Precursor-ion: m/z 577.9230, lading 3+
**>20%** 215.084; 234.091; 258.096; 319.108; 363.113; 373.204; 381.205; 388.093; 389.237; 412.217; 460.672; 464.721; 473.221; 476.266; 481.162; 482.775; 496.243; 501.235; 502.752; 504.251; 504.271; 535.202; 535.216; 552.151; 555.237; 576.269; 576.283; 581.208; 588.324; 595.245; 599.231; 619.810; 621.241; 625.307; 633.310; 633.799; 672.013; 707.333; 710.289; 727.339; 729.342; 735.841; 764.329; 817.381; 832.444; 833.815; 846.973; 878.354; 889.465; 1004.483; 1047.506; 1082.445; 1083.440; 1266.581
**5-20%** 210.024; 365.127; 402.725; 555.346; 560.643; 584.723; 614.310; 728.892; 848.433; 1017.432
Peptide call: TC(cam)GFDFN(deam)GAKEDIEK
Assignment confidence: 99%
Formula: C74H110N18O28S | Monoisotopic mass: 1730.7458 Da | Bonds covered: 11 of 14 | Order not shown by the fragments: T1-C2, I13-K15
Explained peaks: a(2) (234.091) | b(3) (319.108) | C(cam)GF internal (365.127) | y(6)++ (381.205) | y(3) (389.237) | y(9)++ (502.752) | y(4) (504.271) | y(10)++ (576.283) | b(5) (581.208) | y(5) (633.310) | y(11)++ (633.799) | y(12)++ (707.333) | y(13)-NH3++ (727.339) | y(13)++ (735.841) | y(7) (832.444) | y(8) (889.465) | y(9) (1004.483) | b(10)-NH3 (1082.445) | b(10)-NH3 iso1 (1083.440) | y(11) (1266.581)

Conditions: This one is from Adineta vaga. Sample conditions: material: whole animal soluble protein extract. The peptides come from proteins digested with trypsin. Instrument used: timsTOF Pro.